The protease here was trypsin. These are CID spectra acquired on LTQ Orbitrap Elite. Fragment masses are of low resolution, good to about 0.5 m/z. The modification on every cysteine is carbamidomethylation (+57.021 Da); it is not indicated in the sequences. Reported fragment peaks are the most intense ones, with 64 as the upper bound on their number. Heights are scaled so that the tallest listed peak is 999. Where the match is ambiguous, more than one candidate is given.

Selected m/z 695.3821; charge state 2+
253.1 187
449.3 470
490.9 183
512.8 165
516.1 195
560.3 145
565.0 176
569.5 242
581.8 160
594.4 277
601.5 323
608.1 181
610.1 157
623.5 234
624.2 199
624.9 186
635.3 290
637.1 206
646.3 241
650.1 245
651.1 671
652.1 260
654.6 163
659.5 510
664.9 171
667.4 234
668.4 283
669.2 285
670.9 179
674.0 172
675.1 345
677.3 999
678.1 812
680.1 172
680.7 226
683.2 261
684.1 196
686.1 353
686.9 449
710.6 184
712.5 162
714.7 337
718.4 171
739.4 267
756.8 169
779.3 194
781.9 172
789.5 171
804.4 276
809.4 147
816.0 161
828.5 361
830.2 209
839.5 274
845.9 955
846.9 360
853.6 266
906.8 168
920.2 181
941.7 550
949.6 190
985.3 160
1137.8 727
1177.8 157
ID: VLDICARLPVYA
Posterior probability: 0.99
Mods: only the fixed ones
Intensity explained: 22%
Cleavages seen: 8 of 11
Peak assignments:
253.1  y2
449.3  y4
601.5  b5
651.1  b11++
718.4  y6
789.5  y7
828.5  b7
941.7  b8
949.6  y8
1137.8  b10
1177.8  y10